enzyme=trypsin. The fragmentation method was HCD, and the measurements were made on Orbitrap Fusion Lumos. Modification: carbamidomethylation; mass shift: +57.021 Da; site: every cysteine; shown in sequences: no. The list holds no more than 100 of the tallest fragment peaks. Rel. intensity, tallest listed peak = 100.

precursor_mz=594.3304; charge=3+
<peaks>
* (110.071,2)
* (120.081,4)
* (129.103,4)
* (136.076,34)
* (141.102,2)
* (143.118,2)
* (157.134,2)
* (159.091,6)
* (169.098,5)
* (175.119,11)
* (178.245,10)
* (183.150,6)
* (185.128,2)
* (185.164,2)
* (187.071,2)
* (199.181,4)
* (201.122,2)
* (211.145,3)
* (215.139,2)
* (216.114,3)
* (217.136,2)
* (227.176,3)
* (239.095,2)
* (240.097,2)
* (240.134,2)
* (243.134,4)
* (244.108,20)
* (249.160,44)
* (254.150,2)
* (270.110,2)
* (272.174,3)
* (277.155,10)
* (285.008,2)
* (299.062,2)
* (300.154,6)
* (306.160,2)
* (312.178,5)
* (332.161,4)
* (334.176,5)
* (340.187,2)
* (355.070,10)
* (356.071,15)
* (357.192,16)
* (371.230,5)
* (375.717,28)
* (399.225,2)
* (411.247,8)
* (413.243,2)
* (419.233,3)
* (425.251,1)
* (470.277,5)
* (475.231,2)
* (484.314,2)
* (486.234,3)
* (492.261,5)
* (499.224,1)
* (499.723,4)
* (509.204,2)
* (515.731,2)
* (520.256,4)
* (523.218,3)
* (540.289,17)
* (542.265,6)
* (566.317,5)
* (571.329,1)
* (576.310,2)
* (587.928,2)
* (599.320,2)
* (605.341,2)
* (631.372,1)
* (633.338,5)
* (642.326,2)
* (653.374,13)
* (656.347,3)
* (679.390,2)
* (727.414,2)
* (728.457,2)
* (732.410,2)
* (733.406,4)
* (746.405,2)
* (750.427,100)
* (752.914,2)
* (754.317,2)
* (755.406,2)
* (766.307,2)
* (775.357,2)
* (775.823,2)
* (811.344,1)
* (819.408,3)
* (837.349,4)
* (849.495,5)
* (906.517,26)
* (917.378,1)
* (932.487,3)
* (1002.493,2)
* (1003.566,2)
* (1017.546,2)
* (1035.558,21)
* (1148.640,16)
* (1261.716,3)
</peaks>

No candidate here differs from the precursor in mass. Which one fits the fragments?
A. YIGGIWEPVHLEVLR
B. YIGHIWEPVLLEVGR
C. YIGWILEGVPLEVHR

Option C. b and y ions matched: 6 for A, 4 for B and 20 for C.

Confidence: confident
What each peak is: y1 (175.119), y2 (312.178), y3 (411.247), y4 (540.289), y5 (653.374), y6 (750.427), y6^2 (375.717), y7 (849.495), y7^2 (425.251), y8 (906.517), y9 (1035.558), y10 (1148.640), y11 (1261.716), y11^2 (631.372), y13^2 (752.914), b2 (277.155), b3 (334.176), b4 (520.256), b5 (633.338), b8 (932.487), y6-H2O (732.410), y6-NH3 (733.406), y9-H2O (1017.546), y10-NH3^2 (566.317), a2 (249.160), a4 (492.261), a5 (605.341), int(PL-CO) (183.150), int(EG) (187.071), int(IL-CO) (199.181), int(PL) (211.145), int(LE-CO) (215.139), int(GW-CO) (216.114), int(IL) (227.176), int(LE) (243.134), int(GW) (244.108), int(GVP) (254.150), int(LEG) (300.154), int(PLE) (340.187), int(IGW) (357.192), int(LEGV) (399.225), int(ILEG) (413.243), int(IGWI) (470.277), imm(H) (110.071), imm(Y) (136.076), imm(W) (159.091)